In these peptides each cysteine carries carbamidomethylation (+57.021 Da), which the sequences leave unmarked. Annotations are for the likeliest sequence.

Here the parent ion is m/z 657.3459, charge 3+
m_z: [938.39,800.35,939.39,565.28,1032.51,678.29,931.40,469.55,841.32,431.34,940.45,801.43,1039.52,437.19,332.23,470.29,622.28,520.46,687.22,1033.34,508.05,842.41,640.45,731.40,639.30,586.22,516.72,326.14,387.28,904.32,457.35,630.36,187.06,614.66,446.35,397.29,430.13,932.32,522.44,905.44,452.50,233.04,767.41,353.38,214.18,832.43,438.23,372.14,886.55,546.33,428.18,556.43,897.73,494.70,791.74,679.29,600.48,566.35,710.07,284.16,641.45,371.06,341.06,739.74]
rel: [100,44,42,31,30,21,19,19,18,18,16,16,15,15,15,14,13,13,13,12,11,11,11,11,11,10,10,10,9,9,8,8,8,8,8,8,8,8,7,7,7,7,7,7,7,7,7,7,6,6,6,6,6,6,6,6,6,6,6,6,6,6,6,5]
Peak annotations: 437.19 is y(3) +FDR; 678.29 is y(5) +LQ; 841.32 is y(6) +Y; 938.39 is y(7) +P; 1039.52 is y(8) +T; 520.46 is y(8) 2+; 586.22 is b(5); 687.22 is b(6) +T; 800.35 is b(7) +L; 931.40 is b(8) +M; 1032.51 is b(9) +T; 516.72 is b(9) 2+; 767.41 is b(13) 2+; 457.35 is b(8)-H2O 2+; 565.28 is y(4) or b(10) 2+; 679.29 is y(5) iso1; 801.43 is b(7) iso1; 842.41 is y(6) iso1; 932.32 is b(8) iso1; 939.39 is y(7) iso1; 1033.34 is b(9) iso1
Proposed sequence: SIKEQTLMTPYLQFDR [99%]
PTMs: none
Calculated monoisotopic mass: 1968.9979 Da
Intensity explained: 55%
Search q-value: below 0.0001
Protein: Pantothenate kinase (coaA, P0A6I5)
Species: Escherichia coli
Precursor neutral mass: 1969.016 Da
Order taken from the database: S1-Q5, L12-Q13, F14-R16

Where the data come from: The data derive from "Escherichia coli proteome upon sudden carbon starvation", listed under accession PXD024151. The specimen is from Escherichia coli. Sample conditions: material: cells. Protein cleavage by trypsin. MS/MS on LTQ Orbitrap Elite, fragmentation by CID. Fragment m/z values are accurate only to about 0.5.